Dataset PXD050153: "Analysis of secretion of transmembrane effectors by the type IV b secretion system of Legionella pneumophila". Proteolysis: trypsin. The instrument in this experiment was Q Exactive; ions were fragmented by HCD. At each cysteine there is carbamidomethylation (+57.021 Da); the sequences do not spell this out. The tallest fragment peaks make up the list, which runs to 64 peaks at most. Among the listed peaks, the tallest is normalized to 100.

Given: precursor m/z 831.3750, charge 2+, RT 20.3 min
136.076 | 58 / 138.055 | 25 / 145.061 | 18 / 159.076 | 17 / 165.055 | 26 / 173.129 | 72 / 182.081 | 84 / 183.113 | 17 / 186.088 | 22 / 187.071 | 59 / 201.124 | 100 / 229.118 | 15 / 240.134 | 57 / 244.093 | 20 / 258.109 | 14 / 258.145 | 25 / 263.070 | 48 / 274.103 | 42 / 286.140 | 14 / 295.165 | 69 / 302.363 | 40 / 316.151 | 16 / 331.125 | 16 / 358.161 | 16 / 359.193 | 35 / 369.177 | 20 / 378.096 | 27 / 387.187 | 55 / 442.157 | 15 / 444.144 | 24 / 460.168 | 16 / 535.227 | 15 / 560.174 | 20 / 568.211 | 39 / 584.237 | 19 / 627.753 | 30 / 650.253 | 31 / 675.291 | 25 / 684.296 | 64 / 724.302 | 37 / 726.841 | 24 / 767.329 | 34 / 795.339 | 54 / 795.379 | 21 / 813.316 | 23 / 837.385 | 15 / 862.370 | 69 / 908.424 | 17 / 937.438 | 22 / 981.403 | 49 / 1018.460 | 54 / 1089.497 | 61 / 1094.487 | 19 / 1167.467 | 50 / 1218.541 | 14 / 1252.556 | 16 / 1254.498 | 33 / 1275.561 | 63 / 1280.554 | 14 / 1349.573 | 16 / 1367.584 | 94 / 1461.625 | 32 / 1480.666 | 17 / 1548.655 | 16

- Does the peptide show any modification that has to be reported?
  None to report.

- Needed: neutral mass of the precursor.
  The expression (m/z − 1.00728) × 2 evaluates to 1660.735 Da.

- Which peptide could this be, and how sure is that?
  LSGEGEAGVHGGGSGDLY
Match confidence: 99%

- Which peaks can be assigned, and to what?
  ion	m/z
y(1)	182.081
y(2)	295.165
y(9)	862.370
y(11)	1018.460
y(12)	1089.497
y(13)	1218.541
y(14)	1275.561
y(16)	1461.625
y(17)	1548.655
b(2)	201.124
b(3)	258.145
b(4)	387.187
b(10)	937.438
b(15)	1252.556
b(16)	1367.584
b(16)++	684.296
b(17)	1480.666
b(2)-H2O	183.113
b(3)-H2O	240.134
b(4)-H2O	369.177
b(16)-H2O	1349.573
b(16)-H2O++	675.291
a(2)	173.129
a(4)	359.193
internal SG	145.061
internal GE-CO	159.076
internal GE	187.071
internal DL	229.118
internal GEG	244.093
internal GEA	258.109
internal SGE	274.103
internal GDL	286.140
internal SGEG	331.125
imm Y	136.076

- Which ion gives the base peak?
  The signal at m/z 201.124 corresponds to b(2), namely the first 2 residues (LS), charge 1+.

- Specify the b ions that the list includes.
  b2, b3, b4, b10, b15, b16 and b17.

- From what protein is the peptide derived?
  Chaperone protein DnaJ (dnaJ, P50025), residues 232 to 249.